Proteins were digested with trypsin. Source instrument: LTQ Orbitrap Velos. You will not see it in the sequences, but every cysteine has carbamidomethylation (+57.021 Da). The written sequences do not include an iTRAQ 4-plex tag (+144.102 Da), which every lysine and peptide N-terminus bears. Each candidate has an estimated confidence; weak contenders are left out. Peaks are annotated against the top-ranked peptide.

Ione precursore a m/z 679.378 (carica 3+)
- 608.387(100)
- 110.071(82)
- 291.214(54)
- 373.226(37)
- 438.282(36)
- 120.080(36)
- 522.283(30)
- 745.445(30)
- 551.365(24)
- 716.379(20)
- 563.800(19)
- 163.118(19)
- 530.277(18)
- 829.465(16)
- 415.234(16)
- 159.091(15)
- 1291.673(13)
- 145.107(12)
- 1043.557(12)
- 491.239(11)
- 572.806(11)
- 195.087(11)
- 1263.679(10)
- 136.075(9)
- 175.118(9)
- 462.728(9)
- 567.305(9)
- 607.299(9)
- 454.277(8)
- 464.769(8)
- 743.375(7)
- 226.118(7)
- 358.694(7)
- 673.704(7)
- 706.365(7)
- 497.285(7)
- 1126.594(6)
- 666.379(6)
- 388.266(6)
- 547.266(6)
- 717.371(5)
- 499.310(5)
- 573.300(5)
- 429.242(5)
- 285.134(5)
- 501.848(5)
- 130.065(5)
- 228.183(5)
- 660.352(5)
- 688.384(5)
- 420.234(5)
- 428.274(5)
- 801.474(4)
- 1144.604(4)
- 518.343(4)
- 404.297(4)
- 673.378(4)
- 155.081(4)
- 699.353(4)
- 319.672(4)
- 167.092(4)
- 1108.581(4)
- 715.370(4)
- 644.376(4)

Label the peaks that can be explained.
291.214 is y1 +K; 438.282 is y2 +F; 551.365 is y3 +L; 608.387 is y4 +G; 745.445 is y5 +H; 373.226 is y5 2+; 497.285 is y7 2+ +TF; 1108.581 is y8 +D; 530.277 is b3 +RND; 716.379 is b5 +SV; 358.694 is b5 2+; 829.465 is b6 +I; 415.234 is b6 2+; 464.769 is b7 2+ +V; 1043.557 is b8 +D; 522.283 is b8 2+; 1144.604 is b9 +T; 572.806 is b9 2+; 1291.673 is b10 +F; 743.375 is b12 2+ +HG; 699.353 is b5-NH3; 1126.594 is b9-H2O; 563.800 is b9-H2O 2+; 688.384 is a5; 801.474 is a6; 1263.679 is a10; 673.378 is parent-H2O 3+; 673.704 is parent-NH3 3+; 167.092 is int(HG-CO); 195.087 is int(HG); 285.134 is int(FH); 110.071 is H immonium; 120.080 is F immonium; 145.107 is cleaved tag; 573.300 is b9 2+ iso1; 717.371 is b5 iso1

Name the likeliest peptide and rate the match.
RNDSVIVDTFHGLFK - almost certain, 99%

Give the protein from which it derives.
Ubiquitin carboxyl-terminal hydrolase 11 (USP11, P51784), residues 449 to 463; it is shared, with other genes numbering 1.